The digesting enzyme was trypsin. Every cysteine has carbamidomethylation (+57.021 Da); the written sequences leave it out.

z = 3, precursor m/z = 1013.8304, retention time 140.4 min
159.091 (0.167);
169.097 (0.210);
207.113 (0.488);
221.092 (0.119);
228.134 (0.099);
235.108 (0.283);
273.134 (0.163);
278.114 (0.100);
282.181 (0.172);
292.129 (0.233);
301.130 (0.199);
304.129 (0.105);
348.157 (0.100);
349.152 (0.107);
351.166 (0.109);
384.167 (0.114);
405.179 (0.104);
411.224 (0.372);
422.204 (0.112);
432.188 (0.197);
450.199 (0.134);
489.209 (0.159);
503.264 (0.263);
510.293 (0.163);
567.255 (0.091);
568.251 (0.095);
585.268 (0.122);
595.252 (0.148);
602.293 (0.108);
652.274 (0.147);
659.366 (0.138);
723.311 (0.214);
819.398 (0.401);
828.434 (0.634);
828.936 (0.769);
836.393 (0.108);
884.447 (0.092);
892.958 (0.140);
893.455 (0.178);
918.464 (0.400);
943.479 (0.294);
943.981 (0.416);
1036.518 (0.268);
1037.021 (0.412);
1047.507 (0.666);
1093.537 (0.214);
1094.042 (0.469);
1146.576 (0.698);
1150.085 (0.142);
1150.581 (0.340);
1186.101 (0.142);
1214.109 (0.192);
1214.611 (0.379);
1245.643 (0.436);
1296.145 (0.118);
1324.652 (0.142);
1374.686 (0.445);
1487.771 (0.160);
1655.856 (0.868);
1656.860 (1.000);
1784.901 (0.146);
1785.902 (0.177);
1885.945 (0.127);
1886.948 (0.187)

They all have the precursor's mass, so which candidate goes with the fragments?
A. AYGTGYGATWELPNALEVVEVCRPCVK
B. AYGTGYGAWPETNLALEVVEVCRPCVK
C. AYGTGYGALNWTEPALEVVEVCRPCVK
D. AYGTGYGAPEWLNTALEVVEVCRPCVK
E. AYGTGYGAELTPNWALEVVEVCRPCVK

Select C (AYGTGYGALNWTEPALEVVEVCRPCVK). Compare the matched b and y ions: 14 for A, 18 for B, 22 for C, 17 for D and 14 for E.

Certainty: near certain
Peak labels: 159.09 immonium W, 169.10 int(PA), 207.11 a2, 221.09 int(YG), 228.13 int(LN), 235.11 b2, 273.13 int(NW-CO), 278.11 int(GYG), 282.18 int(PAL), 292.13 b3, 301.13 int(NW), 349.15 int(GYGA), 411.22 int(EPAL), 422.20 a5, 432.19 b5-H2O, 450.20 b5, 503.26 y4, 510.29 int(PALEV), 595.25 b6-H2O, 652.27 b7-H2O, 659.37 y5, 723.31 b8-H2O, 819.40 y6, 828.43 y14++, 828.94 y14++ 13C, 836.39 b9-H2O, 884.45 y15-NH3++, 892.96 y15++, 893.46 y15++ 13C, 918.46 y7, 943.48 y16++, 943.98 y16++ 13C, 1036.52 y17++, 1037.02 y17++ 13C, 1047.51 y8, 1093.54 y18++, 1094.04 y18++ 13C, 1146.58 y9, 1150.09 y19++, 1150.58 y19++ 13C, 1214.11 y21++, 1214.61 y21++ 13C, 1245.64 y10, 1374.69 y11, 1487.77 y12, 1655.86 y14, 1656.86 y14 13C, 1784.90 y15, 1785.90 y15 13C, 1885.95 y16, 1886.95 y16 13C